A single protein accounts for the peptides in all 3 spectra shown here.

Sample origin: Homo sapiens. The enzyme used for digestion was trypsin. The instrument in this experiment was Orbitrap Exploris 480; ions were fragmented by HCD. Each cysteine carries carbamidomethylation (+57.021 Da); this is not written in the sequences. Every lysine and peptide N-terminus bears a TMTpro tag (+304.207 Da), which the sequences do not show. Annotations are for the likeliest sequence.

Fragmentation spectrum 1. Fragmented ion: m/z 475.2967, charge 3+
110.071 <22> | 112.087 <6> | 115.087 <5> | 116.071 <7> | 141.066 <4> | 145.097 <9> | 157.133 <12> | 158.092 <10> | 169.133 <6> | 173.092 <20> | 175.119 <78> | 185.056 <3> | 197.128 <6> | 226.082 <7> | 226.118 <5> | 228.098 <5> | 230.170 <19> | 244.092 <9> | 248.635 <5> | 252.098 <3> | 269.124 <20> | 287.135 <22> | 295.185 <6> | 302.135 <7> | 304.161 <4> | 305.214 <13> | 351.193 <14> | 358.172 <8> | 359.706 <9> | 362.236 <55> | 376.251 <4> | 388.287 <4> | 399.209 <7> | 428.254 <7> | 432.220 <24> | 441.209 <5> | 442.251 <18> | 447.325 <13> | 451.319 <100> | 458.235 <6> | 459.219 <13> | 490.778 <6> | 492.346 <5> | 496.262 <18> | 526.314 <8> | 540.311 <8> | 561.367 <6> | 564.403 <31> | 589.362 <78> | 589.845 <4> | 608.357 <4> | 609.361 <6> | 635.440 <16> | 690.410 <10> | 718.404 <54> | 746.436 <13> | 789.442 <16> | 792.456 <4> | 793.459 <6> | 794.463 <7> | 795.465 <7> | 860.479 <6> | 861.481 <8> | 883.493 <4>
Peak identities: 451.32 (y1 +K), 564.40 (y2 +I), 635.44 (y3 +A), 362.24 (b1 +G), 589.36 (b3 +LN), 718.40 (b4 +E), 789.44 (b5 +A), 860.48 (b6 +A), 447.33 (a2), 561.37 (a3), 690.41 (a4), 226.08 (NE-18 internal), 244.09 (NE internal), 305.21 (tag ion)
Top candidate: GLNEAAIK, near certain, 99%
Probable co-eluting peptide: AIQEHPVVLLPSHR, 4+, precursor 475.78. Ions: 175.12 (y1), 399.21 (y3), 496.26 (y4), 746.44 (b4), 883.49 (b5)

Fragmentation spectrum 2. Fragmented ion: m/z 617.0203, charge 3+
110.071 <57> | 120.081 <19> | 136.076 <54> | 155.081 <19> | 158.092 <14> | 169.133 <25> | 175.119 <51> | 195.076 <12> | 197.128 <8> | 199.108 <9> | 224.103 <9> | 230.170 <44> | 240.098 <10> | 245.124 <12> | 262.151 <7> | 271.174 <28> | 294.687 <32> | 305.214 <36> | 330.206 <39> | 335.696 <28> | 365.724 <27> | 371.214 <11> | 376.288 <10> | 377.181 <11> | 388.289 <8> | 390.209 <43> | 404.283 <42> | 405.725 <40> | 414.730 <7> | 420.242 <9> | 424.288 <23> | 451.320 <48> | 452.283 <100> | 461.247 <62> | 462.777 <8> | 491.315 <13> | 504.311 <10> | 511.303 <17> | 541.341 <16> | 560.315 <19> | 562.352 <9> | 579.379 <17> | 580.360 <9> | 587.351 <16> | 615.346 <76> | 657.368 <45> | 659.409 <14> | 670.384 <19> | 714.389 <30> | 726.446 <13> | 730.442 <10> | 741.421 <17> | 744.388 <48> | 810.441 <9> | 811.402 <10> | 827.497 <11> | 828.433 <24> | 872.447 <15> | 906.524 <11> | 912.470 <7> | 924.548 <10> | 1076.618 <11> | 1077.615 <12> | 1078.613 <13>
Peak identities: 451.32 (y1 +K), 579.38 (y2 +Q), 726.45 (y3 +F), 827.50 (y4 +T), 924.55 (y5 +P), 462.78 (y5^2+), 511.30 (y6^2+ +P), 404.28 (b1 +V), 541.34 (b2 +H), 271.17 (b2^2+), 670.38 (b3 +E), 335.70 (b3^2+), 741.42 (b4 +A), 371.21 (b4^2+), 414.73 (b5^2+ +S), 562.35 (y2-17), 714.39 (y10-18^2+), 810.44 (b5-18), 405.73 (b5-18^2+), 376.29 (a1), 377.18 (TFQ internal), 110.07 (imm H), 120.08 (imm F), 305.21 (tag ion)
Top candidate: VHEASPPTFQK, near certain, 99%
Probable co-eluting peptide: FYEQM(+15.99)NGPVAGASR, 3+, precursor 616.31. Ions: 175.12 (y1), 262.15 (y2), 390.21 (y4), 461.25 (y5), 560.32 (y6), 615.35 (b2), 657.37 (y7), 744.39 (b3), 828.43 (y9), 872.45 (b4)

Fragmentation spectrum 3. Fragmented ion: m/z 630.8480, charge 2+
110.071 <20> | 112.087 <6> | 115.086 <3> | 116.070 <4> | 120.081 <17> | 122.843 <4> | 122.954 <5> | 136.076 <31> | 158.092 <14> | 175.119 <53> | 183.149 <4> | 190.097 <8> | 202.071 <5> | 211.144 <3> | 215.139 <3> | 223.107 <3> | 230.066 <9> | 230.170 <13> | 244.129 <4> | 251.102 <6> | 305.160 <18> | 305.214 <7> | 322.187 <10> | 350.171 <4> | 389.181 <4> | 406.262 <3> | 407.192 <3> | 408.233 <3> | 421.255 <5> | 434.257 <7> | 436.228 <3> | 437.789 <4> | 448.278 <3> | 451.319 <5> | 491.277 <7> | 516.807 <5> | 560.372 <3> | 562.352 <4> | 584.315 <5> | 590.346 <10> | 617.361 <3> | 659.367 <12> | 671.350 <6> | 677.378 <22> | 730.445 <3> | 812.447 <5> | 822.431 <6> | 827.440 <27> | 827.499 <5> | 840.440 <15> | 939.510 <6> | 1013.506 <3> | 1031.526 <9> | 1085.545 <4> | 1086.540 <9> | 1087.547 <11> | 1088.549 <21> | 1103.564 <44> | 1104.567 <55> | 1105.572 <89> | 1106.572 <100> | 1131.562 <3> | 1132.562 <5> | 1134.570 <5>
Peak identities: 175.12 (y1 +R), 322.19 (y2 +F), 421.26 (y3 +V), 584.32 (y4 +Y), 671.35 (y5 +S), 827.44 (y7 +GV), 434.26 (b1 +E), 491.28 (b2 +G), 590.35 (b3 +V), 677.38 (b4 +S), 840.44 (b5 +Y), 939.51 (b6 +V), 158.09 (y1-17), 305.16 (y2-17), 659.37 (b4-18), 822.43 (b5-18), 406.26 (a1), 562.35 (a3), 812.45 (a5), 244.13 (GVS internal), 350.17 (VSY internal), 407.19 (GVSY internal), 112.09 (imm R-17), 120.08 (imm F), 136.08 (imm Y), 305.21 (tag ion)
Top candidate: EGVSYVFR, near certain, 99%

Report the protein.
Myomesin-1 (MYOM1, P52179).